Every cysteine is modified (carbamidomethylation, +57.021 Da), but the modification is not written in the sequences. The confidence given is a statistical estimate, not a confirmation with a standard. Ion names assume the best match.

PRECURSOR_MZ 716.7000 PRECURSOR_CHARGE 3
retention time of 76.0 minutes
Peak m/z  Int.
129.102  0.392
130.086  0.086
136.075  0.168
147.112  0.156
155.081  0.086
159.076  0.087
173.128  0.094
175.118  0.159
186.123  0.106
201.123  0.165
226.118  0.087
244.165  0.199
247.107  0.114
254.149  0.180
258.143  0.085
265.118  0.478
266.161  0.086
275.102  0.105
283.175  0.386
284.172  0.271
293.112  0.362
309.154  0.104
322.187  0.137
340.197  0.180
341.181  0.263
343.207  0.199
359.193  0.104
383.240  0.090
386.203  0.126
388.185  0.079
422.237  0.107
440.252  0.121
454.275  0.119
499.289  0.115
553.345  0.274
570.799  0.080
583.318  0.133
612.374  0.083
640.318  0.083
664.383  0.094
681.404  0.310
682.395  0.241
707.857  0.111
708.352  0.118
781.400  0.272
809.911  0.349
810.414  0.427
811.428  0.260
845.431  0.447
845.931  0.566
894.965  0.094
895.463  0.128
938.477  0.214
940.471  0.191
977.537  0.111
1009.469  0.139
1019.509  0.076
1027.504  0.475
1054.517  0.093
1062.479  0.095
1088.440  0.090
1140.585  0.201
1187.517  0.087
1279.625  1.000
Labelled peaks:
* 175.118 = y1+ +R
* 343.207 = y3+ +PA
* 553.345 = y5+ +PL
* 681.404 = y6+ +Q
* 1054.517 = y9+ +EED
* 1279.625 = y11+ +PQ
* 640.318 = y11++
* 781.400 = y14++ +PGK
* 809.911 = y15++ +G
* 845.431 = y16++ +A
* 894.965 = y17++ +V
* 938.477 = y18++ +S
* 159.076 = b2+ +AS
* 359.193 = b4+ +LS
* 664.383 = y6-NH3+
* 254.149 = b3-H2O+
* 341.181 = b4-H2O+
* 440.252 = b5-H2O+
* 244.165 = a3+
* 226.118 = internal-AGP
* 258.143 = internal-SVA
* 283.175 = internal-PGK
* 340.197 = internal-GPGK
* 810.414 = y15++ M+1
* 845.931 = y16++ M+1
* 895.463 = y17++ M+1
Likeliest peptide: ASLSVAGPGKPQEEDQPLPAR at M+1, probability 90%
Mods: none; Elemental formula: C92H151N27O32; Share of listed intensity explained: 51%; Protein: Serine/threonine-protein kinase Nek4 (NEK4, P51957); Residues the ladder does not order: A1-S2, P8-K10, P11-Q12, E13-D15, P17-L18, P19-A20

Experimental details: Biological source: Homo sapiens. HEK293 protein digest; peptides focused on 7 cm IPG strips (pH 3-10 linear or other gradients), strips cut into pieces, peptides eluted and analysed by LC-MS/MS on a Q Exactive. Sample conditions: run type: fraction series; strain: HEK293; material: cells; dose: 250 µg peptide; fraction: 03. The proteins had been digested by trypsin. Fragmentation mode: HCD.